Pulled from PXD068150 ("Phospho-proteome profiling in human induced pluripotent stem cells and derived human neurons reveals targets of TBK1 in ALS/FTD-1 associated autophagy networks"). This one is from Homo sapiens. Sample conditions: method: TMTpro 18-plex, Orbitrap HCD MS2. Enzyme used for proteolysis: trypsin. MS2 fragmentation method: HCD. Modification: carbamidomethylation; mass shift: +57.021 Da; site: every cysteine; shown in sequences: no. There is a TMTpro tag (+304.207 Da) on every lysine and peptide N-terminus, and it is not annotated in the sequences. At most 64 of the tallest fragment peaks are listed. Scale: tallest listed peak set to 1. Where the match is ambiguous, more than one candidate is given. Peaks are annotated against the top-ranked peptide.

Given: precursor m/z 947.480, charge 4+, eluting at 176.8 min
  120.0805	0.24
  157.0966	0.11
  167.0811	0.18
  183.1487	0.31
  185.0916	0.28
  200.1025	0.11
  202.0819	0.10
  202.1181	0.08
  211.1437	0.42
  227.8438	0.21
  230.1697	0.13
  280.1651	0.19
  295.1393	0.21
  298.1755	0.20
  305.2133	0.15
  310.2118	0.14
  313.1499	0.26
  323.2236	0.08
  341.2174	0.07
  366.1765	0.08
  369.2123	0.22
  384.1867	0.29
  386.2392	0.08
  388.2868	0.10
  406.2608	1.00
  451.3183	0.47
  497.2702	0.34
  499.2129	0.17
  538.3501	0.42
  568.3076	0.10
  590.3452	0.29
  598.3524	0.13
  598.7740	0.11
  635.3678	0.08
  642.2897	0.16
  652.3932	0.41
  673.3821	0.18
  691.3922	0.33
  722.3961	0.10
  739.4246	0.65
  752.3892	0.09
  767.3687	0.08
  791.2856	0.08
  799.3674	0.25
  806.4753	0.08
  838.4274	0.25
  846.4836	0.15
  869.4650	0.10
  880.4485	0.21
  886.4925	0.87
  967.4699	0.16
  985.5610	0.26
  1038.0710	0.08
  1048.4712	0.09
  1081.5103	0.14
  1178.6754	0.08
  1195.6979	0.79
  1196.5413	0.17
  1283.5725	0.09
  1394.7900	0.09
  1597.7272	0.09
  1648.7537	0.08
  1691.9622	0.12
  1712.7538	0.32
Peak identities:
b1 406.2608
y5 886.4925
y8 1195.6979
y4 739.4246
y1 451.3183
y2 538.3501
internal-PL 211.1437
y3 652.3932
internal-PSLAQ 497.2702
b4 691.3922
b13 1712.7538
internal-PL-CO 183.1487
internal-PSQA 384.1867
b3 590.3452
internal-PS 185.0916
y6 985.5610
internal-PSQ 313.1499
b5 838.4274
Imm-F 120.0805
internal-APSL 369.2123
internal-PSQ-H2O 295.1393
internal-PSL 298.1755
internal-PSL-H2O 280.1651
internal-PS-H2O 167.0811
b4-H2O 673.3821
b8 1196.5413
b6 967.4699
intact tag 305.2133
y13^2 846.4836
internal-PLV 310.2118
b7 1081.5103
y8^2 598.3524
y13 1691.9622
internal-PS-CO 157.0966
internal-QA 200.1025
internal-SN 202.0819
y5-NH3 869.4650
y4-NH3 722.3961
b12 1597.7272
y10 1394.7900
b9 1283.5725
b13-CH4SO 1648.7537
y8-NH3 1178.6754
y17^2 1038.0710
y3-NH3 635.3678
Putative peptide: TPSTM[+15.9949]ENDSSNLDPSQAPSLAQPLVFSNSK
Chance of being right: 99%
Matched intensity: 84%
Cleavages seen: 19 of 29
Protein's organism: Homo sapiens
Order taken from the database: P2-S3, S10-L12, P14-A17, P18-L20, A21-Q22, P23-L24